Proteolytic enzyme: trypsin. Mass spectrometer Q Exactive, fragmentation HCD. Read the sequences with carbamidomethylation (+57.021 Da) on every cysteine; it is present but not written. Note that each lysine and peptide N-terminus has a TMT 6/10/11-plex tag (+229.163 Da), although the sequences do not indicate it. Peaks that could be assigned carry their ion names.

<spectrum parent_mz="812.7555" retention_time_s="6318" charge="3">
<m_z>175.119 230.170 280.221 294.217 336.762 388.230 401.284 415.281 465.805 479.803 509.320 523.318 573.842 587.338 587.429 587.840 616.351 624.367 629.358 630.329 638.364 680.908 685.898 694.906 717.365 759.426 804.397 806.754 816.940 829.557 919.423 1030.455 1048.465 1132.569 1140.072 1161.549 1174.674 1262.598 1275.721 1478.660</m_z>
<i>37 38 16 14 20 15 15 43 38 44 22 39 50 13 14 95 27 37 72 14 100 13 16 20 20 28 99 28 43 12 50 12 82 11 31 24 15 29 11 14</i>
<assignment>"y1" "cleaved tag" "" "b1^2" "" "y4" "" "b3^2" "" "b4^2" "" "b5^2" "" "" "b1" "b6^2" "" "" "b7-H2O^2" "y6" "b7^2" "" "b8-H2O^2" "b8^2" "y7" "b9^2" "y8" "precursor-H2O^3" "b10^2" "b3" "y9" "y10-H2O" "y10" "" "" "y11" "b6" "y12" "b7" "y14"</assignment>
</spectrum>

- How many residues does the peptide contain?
  18 residues.

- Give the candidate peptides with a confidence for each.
  #1 KIEESETIEDSSNQAAAR - almost certain, 99%

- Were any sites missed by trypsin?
  After K1; 1 in total.

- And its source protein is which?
  Oxidation resistance protein 1 (OXR1, Q8N573), residues 633 to 650.

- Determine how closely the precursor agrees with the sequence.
  The deviation from the calculated m/z of 812.7588 is -4.1 ppm.

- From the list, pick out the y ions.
  y1, y4, y6, y7, y8, y9, y10, y11, y12 and y14.